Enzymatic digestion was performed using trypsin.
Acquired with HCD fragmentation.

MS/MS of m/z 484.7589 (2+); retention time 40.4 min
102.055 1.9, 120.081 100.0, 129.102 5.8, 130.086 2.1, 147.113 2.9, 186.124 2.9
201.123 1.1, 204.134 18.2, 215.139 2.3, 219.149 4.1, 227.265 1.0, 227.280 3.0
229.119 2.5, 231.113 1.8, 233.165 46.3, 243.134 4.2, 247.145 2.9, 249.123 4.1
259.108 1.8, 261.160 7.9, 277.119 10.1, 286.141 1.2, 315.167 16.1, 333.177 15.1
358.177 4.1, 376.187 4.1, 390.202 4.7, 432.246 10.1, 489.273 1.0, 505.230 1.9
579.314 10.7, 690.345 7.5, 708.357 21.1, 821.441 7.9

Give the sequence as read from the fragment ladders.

The precursor, m/z 484.7589 with charge state 2+, has neutral mass 967.503 Da.

y series | from C-terminus | start H2O + H+ (19.018):
y1 147.113: +128.095 = K
y2 204.134: +57.021 = G
y3 333.177: +129.043 = E
y4 432.246: +99.069 = V
y5 579.314: +147.068 = F
y6 708.357: +129.043 = E
y7 821.441: +113.084 = L/I
The gap from the last y ion to the whole peptide (MH+) is 147.07, which corresponds to F

b series, N-terminal end first, starting from the mass of a proton (1.007):
b2 261.160: +260.153 = possibly F + L/I (order not shown)
b3 390.202: +129.042 = E

The match is the peptide FLEFVEGK. Its calculated mass is 967.501 Da. Note that the steps do not separate L from I.

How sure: 99%
Fragment matches: 120.08 -> immonium F; 233.17 -> a2; 708.36 -> y6; 204.13 -> y2; 315.17 -> y3-H2O; 333.18 -> y3; 579.31 -> y5; 432.25 -> y4; 277.12 -> int. EF; 821.44 -> y7; 261.16 -> b2; 690.35 -> y6-H2O; 129.10 -> y1-H2O; 390.20 -> b3; 243.13 -> int. LE; 358.18 -> int. EFV-H2O; 249.12 -> int. EF-CO; 376.19 -> int. EFV; 219.15 -> int. FV-CO; 147.11 -> y1; 186.12 -> y2-H2O; 247.15 -> int. FV; 229.12 -> int. VE; 215.14 -> int. LE-CO; 130.09 -> y1-NH3; 102.06 -> immonium E; 505.23 -> int. EFVE; 259.11 -> int. EF-H2O; 286.14 -> int. VEG; 201.12 -> int. VE-CO; 489.27 -> int. LEFV